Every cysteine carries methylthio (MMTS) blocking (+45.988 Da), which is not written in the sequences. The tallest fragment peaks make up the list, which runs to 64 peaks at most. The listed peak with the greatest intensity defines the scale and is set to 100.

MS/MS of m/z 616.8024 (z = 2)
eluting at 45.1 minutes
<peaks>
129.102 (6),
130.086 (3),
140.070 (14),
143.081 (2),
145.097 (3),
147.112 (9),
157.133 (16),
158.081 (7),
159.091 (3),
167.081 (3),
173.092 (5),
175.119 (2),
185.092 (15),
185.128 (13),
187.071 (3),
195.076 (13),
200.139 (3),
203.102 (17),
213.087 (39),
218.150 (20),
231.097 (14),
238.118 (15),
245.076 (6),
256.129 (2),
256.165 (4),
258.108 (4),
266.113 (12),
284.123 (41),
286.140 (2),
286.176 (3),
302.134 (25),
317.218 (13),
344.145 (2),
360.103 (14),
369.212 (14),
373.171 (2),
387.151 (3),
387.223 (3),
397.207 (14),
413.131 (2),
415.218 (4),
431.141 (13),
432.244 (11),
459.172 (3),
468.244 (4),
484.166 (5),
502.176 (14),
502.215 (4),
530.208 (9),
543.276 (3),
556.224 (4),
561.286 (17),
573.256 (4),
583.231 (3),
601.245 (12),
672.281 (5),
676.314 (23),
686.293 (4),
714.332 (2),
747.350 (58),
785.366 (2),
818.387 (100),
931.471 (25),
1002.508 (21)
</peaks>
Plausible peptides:
- ETALAADEDVAK | 0.99
Chemical formula: C51H85N13O22 | Precursor mass error: -2.4 ppm | Share of listed intensity explained: 77% | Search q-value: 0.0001 | Protein match: RCK N-terminal domain-containing protein (MARPO_0055s0072, A0A2R6WVD4) | Position in protein: 458-469 | Taxon: Marchantia polymorpha | Residues whose order the peaks leave open: E1-T2
Marked peaks: y8 818.387, y7 747.350, b3-H2O 284.123, b2-H2O 213.087, b3 302.134, y9 931.471, y6 676.314, y10 1002.508, y2 218.150, a2 203.102, y5 561.286, int(AL-CO) 157.133, b4-H2O 397.207, b2 231.097, int(DED) 360.103, int(ADED) 431.141, y3 317.218, int(AL) 185.128, y4 432.244, y1 147.112, y1-H2O 129.102, int(DE) 245.076, int(TA) 173.092, int(ALA) 256.165, b5-H2O 468.244, b4 415.218, int(AAD) 258.108, int(TAL) 286.176, int(AADE) 387.151, int(TA-CO) 145.097, int(DEDV) 459.172, y1-NH3 130.086, int(AD) 187.071, a4 387.223, y5-H2O 543.276, y2-H2O 200.139, int(DVA) 286.140, int(AA) 143.081, int(EDV) 344.145

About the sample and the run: The sample under study is from Marchantia polymorpha. The protease here was trypsin. Acquired on Orbitrap Exploris 480 with HCD.